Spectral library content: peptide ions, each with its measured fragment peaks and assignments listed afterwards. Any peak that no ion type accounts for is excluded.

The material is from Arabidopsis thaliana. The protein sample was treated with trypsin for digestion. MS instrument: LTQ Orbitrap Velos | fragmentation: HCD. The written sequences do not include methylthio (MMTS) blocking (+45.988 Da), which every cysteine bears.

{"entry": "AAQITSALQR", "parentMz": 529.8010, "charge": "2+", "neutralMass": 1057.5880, "mass": [101.071, 112.088, 115.086, 143.082, 175.119, 271.140, 286.151, 487.301, 574.328, 675.375, 788.459, 899.487, 916.522], "i": [53, 5, 19, 20, 25, 26, 7, 13, 31, 100, 54, 10, 11], "annotation": ["immonium Q", "immonium R-NH3", "a(2)", "b(2)", "y(1)", "b(3)", "y(2)-NH3", "y(4)", "y(5)", "y(6)", "y(7)", "y(8)-NH3", "y(8)"]}
Certainty: confident

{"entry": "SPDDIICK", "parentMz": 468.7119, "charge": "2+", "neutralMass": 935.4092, "mass": [129.102, 130.086, 147.113, 157.097, 167.083, 185.092, 199.180, 201.125, 203.066, 213.087, 227.177, 229.119, 231.061, 278.099, 279.084, 282.108, 296.110, 300.118, 328.114, 342.203, 344.145, 397.135, 409.194, 415.145, 425.194, 441.198, 457.227, 500.233, 510.218, 522.278, 528.223, 554.280, 637.303, 752.330, 849.393], "i": [48, 35, 46, 53, 4, 31, 5, 7, 3, 18, 4, 8, 14, 8, 4, 4, 100, 7, 86, 5, 57, 3, 32, 28, 21, 49, 9, 9, 3, 12, 5, 7, 15, 51, 5], "annotation": ["y(1)-H2O", "y(1)-NH3", "y(1)", "a(2)", "b(2)-H2O", "b(2)", "int(II-CO)", "int(DI-CO)", "int(DD-CO)", "int(PD)", "int(II)", "int(DI)", "int(DD)", "y(2)-H2O", "y(2)-NH3", "b(3)-H2O", "y(2)", "b(3)", "int(PDD)", "int(DII)", "int(DDI)", "b(4)-H2O", "y(3)", "b(4)", "y(7)++", "int(PDDI)", "int(DDII)", "a(5)", "b(5)-H2O", "y(4)", "b(5)", "int(PDDII)", "y(5)", "y(6)", "y(7)"]}
Certainty: confident